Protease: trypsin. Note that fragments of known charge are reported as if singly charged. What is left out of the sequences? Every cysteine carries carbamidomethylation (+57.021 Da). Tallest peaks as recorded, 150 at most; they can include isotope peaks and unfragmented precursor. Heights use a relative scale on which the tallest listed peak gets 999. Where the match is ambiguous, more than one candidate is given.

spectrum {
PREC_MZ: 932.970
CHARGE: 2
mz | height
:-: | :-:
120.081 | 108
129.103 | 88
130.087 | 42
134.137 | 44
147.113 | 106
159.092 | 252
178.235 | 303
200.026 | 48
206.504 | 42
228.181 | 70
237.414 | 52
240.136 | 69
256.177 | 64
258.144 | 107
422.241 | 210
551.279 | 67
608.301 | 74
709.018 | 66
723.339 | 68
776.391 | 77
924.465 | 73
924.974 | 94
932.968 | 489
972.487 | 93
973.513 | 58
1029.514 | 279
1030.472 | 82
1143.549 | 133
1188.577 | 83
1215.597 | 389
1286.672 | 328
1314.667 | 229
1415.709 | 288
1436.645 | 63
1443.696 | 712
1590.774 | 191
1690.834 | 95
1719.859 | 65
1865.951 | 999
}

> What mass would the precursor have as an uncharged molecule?
In daltons, 1863.925, from (m/z − 1.00728) × 2.

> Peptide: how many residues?
Peptide length = 15 residues.

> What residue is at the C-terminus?
Lysine, symbol K.

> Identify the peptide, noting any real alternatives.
{"RVPNQFTEGWVEFQK": "confident, 99%"}

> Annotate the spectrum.
147.113: y1
422.241: y3
551.279: y4
256.177: b2
972.487: b8
1029.514: b9
1215.597: b10
608.301: b10^2+
1314.667: b11
1443.696: b12
1590.774: b13
129.103: y1-H2O
130.087: y1-NH3
258.144: y2-NH3
1690.834: y14-H2O
228.181: a2
1286.672: a11
1415.709: a12
924.465: precursor-NH3^2+
932.968: precursor^2+
120.081: immonium F
159.092: immonium W
924.974: precursor-NH3^2+ 13C